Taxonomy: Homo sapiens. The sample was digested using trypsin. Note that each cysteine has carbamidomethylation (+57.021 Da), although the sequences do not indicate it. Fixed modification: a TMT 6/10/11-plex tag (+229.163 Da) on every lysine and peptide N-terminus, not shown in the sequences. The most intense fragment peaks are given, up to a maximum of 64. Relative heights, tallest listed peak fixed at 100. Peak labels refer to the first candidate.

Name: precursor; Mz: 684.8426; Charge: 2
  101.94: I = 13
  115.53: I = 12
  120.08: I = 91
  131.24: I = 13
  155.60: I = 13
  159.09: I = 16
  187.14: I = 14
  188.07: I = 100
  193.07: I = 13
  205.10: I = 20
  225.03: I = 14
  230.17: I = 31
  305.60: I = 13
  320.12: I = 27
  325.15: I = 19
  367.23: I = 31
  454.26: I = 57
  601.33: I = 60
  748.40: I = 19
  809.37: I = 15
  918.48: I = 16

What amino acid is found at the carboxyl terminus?
It is tryptophan (W).

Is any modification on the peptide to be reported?
No, none.

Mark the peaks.
* 205.10 = y1 +W
* 320.12 = y2 +D
* 367.23 = b1 +H
* 454.26 = b2 +S
* 601.33 = b3 +F
* 748.40 = b4 +F
* 120.08 = imm F
* 159.09 = imm W
* 230.17 = cleaved tag

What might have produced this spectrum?
1. HSFFSTIDW: 99%

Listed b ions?
b1, b2, b3 and b4.

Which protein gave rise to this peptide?
Ribosomal protein S6 kinase alpha-3 (RPS6KA3, P51812), residues 324 to 332.

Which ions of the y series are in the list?
y1 and y2.